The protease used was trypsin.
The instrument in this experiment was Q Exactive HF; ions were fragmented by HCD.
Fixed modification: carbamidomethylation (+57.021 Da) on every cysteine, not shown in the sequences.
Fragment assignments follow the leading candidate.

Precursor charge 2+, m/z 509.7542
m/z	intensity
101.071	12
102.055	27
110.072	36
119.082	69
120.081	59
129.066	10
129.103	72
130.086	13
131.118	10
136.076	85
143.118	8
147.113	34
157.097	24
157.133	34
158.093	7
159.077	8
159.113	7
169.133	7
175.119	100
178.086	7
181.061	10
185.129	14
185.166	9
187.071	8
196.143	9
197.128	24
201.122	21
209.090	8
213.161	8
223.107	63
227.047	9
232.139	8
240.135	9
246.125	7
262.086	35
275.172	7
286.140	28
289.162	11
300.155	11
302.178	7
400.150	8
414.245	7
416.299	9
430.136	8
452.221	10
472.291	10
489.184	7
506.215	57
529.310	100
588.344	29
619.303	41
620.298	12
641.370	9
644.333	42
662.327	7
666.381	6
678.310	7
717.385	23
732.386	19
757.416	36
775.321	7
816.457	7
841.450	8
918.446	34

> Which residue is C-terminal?
That is arginine (R).

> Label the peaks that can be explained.
y1 +R: 175.119
y4 +PSL: 472.291
y5 +G: 529.310
y6 +D: 644.333
y7 +L: 757.416
b2 +TC: 262.086
y1-NH3: 158.093

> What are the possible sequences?
1. TCLDGPSLR | 0.99
Probably mixed in: VGELLGCNR/2 at m/z 509.26, with b2 157.097, b3 286.140, y2 289.162, y4 506.215, y5 619.303, y6 732.386, y8 918.446